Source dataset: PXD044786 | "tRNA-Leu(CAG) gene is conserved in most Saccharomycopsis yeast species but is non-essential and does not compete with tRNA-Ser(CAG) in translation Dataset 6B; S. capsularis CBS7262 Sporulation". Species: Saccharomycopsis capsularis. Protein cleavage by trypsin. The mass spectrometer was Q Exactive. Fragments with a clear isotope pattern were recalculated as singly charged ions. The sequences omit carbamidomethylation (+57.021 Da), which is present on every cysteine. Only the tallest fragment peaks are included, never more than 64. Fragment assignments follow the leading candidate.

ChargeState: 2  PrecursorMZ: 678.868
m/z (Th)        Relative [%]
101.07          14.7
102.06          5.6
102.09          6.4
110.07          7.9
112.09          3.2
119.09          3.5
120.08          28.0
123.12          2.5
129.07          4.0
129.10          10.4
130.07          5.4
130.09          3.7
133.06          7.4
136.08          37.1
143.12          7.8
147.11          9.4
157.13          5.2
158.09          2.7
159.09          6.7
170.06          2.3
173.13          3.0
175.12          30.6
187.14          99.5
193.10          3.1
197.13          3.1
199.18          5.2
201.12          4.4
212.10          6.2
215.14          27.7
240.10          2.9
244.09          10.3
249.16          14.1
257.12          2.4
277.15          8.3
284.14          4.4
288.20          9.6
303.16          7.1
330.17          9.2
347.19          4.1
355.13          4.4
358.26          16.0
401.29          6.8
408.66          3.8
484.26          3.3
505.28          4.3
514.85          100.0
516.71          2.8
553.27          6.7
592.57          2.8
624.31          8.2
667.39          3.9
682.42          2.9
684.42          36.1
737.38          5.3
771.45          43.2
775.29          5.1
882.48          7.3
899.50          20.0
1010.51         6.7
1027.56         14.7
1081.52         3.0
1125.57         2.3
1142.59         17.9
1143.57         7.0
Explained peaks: 101.07 Q immonium | 112.09 R-NH3 immonium | 158.09 y1-NH3 | 159.09 W immonium | 175.12 y1 | 187.14 a2 | 197.13 b2-H2O | 215.14 b2 | 244.09 int. DQ | 257.12 int. QQ | 284.14 int. PW | 288.20 y2 | 330.17 b3 | 401.29 y3 | 484.26 int. SPWL | 505.28 y8-H2O++ | 667.39 y5-NH3 | 684.42 y5 | 771.45 y6 | 882.48 y7-NH3 | 899.50 y7 | 1027.56 y8 | 1125.57 y9-NH3 | 1142.59 y9
Match: TIDQQSPWLLR (high, 99%)
Chemical formula: C61H97N17O18
Calculated monoisotopic mass: 1355.7197 Da
Share of listed intensity explained: 50%
Bonds covered: 8 of 10
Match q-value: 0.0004
Source protein: DNA-directed RNA polymerase subunit (DASC09_023300, A0AAV5QJ78)
Stretches of unproven order: T1-I2, P7-W8